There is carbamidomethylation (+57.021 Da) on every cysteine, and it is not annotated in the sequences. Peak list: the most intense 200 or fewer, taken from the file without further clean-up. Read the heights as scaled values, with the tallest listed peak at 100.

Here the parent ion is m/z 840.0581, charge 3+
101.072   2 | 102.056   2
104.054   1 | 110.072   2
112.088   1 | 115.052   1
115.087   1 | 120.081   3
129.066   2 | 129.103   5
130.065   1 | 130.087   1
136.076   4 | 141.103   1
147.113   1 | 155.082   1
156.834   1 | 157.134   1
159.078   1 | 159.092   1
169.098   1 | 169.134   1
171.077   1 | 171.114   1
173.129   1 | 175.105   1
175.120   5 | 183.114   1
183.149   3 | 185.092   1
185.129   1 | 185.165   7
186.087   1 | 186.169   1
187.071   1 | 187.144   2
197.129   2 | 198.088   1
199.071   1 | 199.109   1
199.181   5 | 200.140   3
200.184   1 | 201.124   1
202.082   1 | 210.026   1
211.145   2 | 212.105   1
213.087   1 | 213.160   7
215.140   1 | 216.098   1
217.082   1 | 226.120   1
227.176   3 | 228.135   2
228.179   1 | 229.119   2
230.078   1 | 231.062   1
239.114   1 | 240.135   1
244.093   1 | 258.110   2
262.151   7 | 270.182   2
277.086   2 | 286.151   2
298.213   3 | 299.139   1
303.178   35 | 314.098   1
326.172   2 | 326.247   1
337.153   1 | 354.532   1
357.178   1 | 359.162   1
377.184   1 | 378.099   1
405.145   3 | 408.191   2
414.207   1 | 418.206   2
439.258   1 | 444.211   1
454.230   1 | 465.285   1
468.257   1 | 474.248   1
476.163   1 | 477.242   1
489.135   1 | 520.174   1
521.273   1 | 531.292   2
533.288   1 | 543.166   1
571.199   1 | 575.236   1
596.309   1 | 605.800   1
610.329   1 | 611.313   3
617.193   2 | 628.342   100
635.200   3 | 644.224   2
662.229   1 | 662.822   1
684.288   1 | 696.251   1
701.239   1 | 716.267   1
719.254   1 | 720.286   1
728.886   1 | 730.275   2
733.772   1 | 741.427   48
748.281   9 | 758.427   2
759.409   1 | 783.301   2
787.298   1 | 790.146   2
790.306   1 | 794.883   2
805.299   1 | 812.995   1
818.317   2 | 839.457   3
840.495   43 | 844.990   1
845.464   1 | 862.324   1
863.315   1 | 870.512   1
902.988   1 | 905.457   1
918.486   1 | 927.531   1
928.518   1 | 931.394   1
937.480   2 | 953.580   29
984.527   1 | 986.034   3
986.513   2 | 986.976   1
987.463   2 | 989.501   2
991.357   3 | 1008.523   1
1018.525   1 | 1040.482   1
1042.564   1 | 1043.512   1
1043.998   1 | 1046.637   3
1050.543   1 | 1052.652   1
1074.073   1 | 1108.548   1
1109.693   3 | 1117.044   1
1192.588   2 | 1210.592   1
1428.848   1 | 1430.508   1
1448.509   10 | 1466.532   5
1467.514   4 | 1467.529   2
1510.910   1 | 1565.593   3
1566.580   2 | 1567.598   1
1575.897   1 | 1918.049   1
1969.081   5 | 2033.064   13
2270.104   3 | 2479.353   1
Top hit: GAEM(ox)DDLGGESDDTGVLVIPLDQR
Probability: 99%
Elemental formula: C103H168N28O43S | Calculated mass: 2517.1541 Da | Precursor mass error: -0.6 ppm | Share of listed intensity explained: 61% | Bonds covered: 17 of 23 | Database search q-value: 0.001 | Taxon: Trypanosoma brucei | Observed mass: 2517.152 Da | Peptide ends: one end was not made by the enzyme
Peak labels: 628.342: y5, 741.427: y6, 303.178: y2, 953.580: y8, 1448.509: b15-H2O, 748.281: b7, 213.160: int VL, 185.165: int VL-CO, 1466.532: b15, 175.120: y1, 991.357: b10, 635.200: b6, 1565.593: b16, 183.149: int IP-CO, 405.145: b4, 611.313: y5-NH3, 101.072: a2, 228.135: int LGG, 531.292: y4, 418.206: y3, 129.066: b2, 229.119: int DL, 102.056: imm(E), 1467.529: b15 isotope, 326.172: int PLD, 211.145: int IP, 277.086: int EM(ox), 730.275: b7-H2O, 258.110: b3, 286.151: y2-NH3, 270.182: int GVL, 617.193: b6-H2O, 684.288: b7-CH4SO, 201.124: int DL-CO, 520.174: b5, 805.299: b8, 159.078: int TG, 244.093: int DQ, 199.071: int ES-H2O, 187.071: int GE, 720.286: a7, 216.098: int DQ-CO, 862.324: b9, 326.247: int LVI, 171.114: int LG, 787.298: b8-H2O, 378.099: int M(ox)DD, 439.258: int IPLD, 1052.652: y9, 610.329: y5-H2O, 186.169: int VL-CO isotope, 571.199: b6-CH4SO, 454.230: int PLDQ, 357.178: int LDQ, 231.062: int DD, 217.082: int ES, 112.088: imm(R-NH3), 115.052: int GG, 104.054: imm(M)

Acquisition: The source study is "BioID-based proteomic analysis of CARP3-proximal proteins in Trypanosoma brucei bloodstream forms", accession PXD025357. Species of origin: Trypanosoma brucei. Digestion of the proteins employed trypsin. The mass spectrometer used for acquisition was Q Exactive. Multiply charged fragments may be listed at their singly charged m/z, since the data were charge-deconvoluted.